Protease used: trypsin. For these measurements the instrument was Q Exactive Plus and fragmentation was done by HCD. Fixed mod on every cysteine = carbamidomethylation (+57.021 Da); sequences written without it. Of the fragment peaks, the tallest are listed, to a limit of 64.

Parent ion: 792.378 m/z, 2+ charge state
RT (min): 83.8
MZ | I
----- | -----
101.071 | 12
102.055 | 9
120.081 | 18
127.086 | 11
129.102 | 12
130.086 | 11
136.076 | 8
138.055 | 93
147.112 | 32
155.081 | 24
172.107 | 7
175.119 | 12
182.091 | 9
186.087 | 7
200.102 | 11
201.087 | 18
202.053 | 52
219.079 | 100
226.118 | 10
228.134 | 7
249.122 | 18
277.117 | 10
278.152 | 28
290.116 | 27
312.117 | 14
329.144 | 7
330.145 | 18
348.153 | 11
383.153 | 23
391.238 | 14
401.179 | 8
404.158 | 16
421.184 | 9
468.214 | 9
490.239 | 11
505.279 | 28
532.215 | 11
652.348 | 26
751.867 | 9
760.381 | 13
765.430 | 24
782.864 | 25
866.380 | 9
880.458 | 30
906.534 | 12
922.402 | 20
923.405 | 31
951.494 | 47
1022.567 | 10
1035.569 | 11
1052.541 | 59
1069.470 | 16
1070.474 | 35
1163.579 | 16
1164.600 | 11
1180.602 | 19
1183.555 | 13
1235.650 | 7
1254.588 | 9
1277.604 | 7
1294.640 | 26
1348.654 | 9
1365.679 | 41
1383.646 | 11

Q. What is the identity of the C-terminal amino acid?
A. Lysine (K).

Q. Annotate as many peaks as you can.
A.
m/z 147.112: y1 +K
m/z 278.152: y2 +M
m/z 391.238: y3 +L
m/z 505.279: y4 +N
m/z 652.348: y5 +F
m/z 765.430: y6 +L
m/z 880.458: y7 +D
m/z 951.494: y8 +A
m/z 1052.541: y9 +T
m/z 1180.602: y10 +Q
m/z 1294.640: y11 +N
m/z 1365.679: y12 +A
m/z 219.079: b2 +AM[+15.9949]
m/z 290.116: b3 +A
m/z 404.158: b4 +N
m/z 532.215: b5 +Q
m/z 129.102: y1-H2O
m/z 130.086: y1-NH3
m/z 1163.579: y10-NH3
m/z 1277.604: y11-NH3
m/z 1348.654: y12-NH3
m/z 155.081: b2-CH4SO
m/z 226.118: b3-CH4SO
m/z 760.381: parent-CH4SO(2+)
m/z 186.087: AN internal
m/z 228.134: NL internal
m/z 101.071: imm Q
m/z 120.081: imm F

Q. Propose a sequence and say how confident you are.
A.
1. AM[+15.9949]ANQTADLFNLMK | very high, 99%
Another precursor seems to contribute: EFAAEEISSM[+15.9949]VLIK (2+), giving b2 277.117, b3 348.153, y8 906.534, y9 1035.569, y11 1235.650